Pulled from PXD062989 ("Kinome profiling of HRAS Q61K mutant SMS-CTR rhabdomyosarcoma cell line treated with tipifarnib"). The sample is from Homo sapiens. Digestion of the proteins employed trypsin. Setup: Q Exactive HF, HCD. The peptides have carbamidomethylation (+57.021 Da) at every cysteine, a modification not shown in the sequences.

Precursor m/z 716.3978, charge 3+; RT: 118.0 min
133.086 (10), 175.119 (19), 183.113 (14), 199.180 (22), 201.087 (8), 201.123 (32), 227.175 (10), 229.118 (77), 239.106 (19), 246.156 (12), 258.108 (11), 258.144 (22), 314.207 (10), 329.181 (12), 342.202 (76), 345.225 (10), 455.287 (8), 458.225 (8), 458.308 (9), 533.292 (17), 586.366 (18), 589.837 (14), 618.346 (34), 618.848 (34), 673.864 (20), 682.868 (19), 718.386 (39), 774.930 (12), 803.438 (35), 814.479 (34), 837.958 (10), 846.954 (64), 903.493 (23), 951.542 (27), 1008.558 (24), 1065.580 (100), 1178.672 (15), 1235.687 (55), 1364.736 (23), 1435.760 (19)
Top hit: LDLLSGLAEGLGGHVEQLVAR (confidence 0.99)
Chemical formula: C94H159N27O30 | Monoisotopic mass: 2146.1746 Da | Intensity explained: 94% | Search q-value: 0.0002 | From protein: Transportin-2 (TNPO2, O14787) | Location: 642-662 | Taxon: Homo sapiens | Measured neutral mass: 2146.172 Da | Specificity: one end was not made by the enzyme | Residues whose order the peaks leave open: L1-D2, V15-E16
Fragment matches: 175.119: y1; 199.180: int. LL-CO; 201.087: int. AE; 201.123: a2; 227.175: int. LL; 229.118: b2; 246.156: y2; 258.108: int. EQ; 258.144: int. LSG; 314.207: a3; 329.181: int. SGLA; 342.202: b3; 345.225: y3; 455.287: b4; 458.308: y4; 533.292: y10++; 586.366: y5; 589.837: y11++; 618.346: y12++; 618.848: y12++ M+1; 673.864: y13-H2O++; 682.868: y13++; 718.386: y14++; 774.930: y15++; 803.438: y16++; 814.479: y7; 846.954: y17++; 903.493: y18++; 951.542: y8; 1008.558: y9; 1065.580: y10; 1178.672: y11; 1235.687: y12; 1364.736: y13; 1435.760: y14